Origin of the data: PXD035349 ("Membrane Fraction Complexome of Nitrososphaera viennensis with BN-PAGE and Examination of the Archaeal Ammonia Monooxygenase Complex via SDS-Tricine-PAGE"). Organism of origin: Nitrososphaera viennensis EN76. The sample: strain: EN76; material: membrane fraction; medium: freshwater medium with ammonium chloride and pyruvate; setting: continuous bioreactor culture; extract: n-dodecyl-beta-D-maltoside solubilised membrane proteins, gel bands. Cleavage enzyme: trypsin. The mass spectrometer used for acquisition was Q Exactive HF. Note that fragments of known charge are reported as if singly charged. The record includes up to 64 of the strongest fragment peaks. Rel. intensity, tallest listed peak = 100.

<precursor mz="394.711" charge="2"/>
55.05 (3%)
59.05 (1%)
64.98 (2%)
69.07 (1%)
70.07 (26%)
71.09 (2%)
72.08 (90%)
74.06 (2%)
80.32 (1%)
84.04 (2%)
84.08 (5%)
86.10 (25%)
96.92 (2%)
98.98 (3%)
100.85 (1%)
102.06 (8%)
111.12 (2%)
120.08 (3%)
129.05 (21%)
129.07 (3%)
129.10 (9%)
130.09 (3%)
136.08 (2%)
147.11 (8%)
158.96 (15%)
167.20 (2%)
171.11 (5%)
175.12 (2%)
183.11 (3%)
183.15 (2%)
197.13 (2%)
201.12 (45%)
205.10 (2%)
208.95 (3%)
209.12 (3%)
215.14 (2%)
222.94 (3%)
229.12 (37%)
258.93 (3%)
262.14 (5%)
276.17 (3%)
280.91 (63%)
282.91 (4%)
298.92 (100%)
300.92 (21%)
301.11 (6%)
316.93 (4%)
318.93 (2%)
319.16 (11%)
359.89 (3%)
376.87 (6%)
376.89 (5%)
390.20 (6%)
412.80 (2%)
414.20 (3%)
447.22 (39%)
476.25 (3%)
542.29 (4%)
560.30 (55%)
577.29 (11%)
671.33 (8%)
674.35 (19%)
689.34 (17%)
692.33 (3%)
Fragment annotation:
147.11 y1 +K
262.14 y2 +D
319.16 y3 +G
390.20 y4 +A
447.22 y5 +G
560.30 y6 +I
689.34 y7 +E
229.12 b2 +VE
129.10 y1-H2O
130.09 y1-NH3
542.29 y6-H2O
671.33 y7-H2O
201.12 a2
129.07 GA internal
171.11 IG internal
301.11 GAGD internal
72.08 immonium V
84.04 immonium E-H2O
84.08 immonium K-NH3
86.10 immonium L/I
102.06 immonium E
Peptide: VEIGAGDK
Match confidence: very strong
Lower-ranked matches: -
Modifications: none
Molecular formula: C33H57N9O13
Cleavages seen: 7 of 7
Observed mass: 787.407 Da
Order taken from the database: none